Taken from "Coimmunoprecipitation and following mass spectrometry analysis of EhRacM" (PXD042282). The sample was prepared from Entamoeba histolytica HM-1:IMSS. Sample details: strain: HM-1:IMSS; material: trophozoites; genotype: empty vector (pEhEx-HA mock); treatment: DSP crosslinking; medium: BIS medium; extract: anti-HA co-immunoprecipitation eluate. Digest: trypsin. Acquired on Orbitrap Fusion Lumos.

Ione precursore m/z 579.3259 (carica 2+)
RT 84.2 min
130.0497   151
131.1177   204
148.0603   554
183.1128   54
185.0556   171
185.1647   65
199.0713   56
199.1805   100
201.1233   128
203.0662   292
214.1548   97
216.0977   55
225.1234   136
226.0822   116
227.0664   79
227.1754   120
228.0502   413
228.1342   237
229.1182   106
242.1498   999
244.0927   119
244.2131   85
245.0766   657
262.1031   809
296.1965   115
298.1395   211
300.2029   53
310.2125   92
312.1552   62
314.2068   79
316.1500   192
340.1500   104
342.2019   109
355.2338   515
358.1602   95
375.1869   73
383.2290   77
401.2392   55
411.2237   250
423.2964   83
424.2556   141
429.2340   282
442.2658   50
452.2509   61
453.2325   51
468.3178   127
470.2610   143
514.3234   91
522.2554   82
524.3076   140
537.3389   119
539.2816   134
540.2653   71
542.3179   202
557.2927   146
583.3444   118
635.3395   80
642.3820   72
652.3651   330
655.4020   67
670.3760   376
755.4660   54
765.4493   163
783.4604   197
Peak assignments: b2 = 242.1498, y2 = 262.1031, y2-NH3 = 245.0766, y1 = 148.0603, b3 = 355.2338, b6 = 670.3760, b6-H2O = 652.3651, DS internal = 203.0662, ILDS internal = 429.2340, LN internal = 228.1342, LDS-H2O internal = 298.1395, b7 = 783.4604, LDS internal = 316.1500, DS-H2O internal = 185.0556, b7-H2O = 765.4493, y1-H2O = 130.0497, y5-H2O = 557.2927, y4-H2O = 470.2610, b2-NH3 = 225.1234, SL internal = 201.1233, b4 = 468.3178, IL internal = 227.1754, y2-H2O = 244.0927, b5 = 583.3444, SLL-H2O internal = 296.1965, ILD internal = 342.2019, LD internal = 229.1182, IL-CO internal = 199.1805, a2 = 214.1548, y3-NH3 = 358.1602, SLL internal = 314.2068, y3 = 375.1869, a6 = 642.3820, a7 = 755.4660, SL-H2O internal = 183.1128
Match: IQILDSLLNE
Probability correct: 99%
Next best: none
Modifications: none | Theoretical neutral mass: 1156.6340 Da | Mass error: +2.8 ppm | Bonds covered: 8 of 9 | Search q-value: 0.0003 | Measured neutral mass: 1156.637 Da | Order taken from the database: I1-Q2